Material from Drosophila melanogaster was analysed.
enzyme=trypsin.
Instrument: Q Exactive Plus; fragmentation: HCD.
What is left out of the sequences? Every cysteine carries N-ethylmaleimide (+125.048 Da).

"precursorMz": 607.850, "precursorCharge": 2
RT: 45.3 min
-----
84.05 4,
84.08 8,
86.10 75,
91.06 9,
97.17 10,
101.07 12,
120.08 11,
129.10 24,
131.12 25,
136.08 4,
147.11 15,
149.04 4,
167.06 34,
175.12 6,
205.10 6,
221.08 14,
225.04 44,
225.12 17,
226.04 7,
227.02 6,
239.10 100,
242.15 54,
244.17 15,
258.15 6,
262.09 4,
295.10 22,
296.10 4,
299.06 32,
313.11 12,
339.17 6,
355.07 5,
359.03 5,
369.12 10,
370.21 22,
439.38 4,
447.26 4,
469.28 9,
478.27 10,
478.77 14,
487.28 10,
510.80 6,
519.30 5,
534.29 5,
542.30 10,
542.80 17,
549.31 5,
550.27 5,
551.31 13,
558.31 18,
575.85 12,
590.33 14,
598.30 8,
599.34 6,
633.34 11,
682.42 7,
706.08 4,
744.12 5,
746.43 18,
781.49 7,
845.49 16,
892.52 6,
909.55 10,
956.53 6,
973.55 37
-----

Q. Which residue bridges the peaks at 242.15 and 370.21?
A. The peaks are 128.06 apart, matching glutamine (Q) with residue mass 128.06.

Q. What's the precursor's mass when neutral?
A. By the relation M = (m/z − 1.00728) × 2, M is 1213.685 Da.

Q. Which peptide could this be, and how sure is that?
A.
- IQQVLNM(ox)KPK, probability 99%

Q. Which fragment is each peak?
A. immonium L/I = 86.10, b2+ = 242.15, y8+ = 973.55, y1-H2O+ = 129.10, b3+ = 370.21, y6+ = 746.43, y9-NH3++ = 542.80, b2-NH3+ = 225.12, y7+ = 845.49, y2+ = 244.17, y1+ = 147.11, y8-NH3++ = 478.77, y9++ = 551.31, prec-CH4SO++ = 575.85, immonium Q = 101.07, y5+ = 633.34, y8++ = 487.28, y8-CH4SO+ = 909.55, b4+ = 469.28, immonium K-NH3 = 84.08, y7-CH4SO+ = 781.49, y6-CH4SO+ = 682.42, prec-NH3++ = 599.34, y8-NH3+ = 956.53, immonium Q-NH3 = 84.05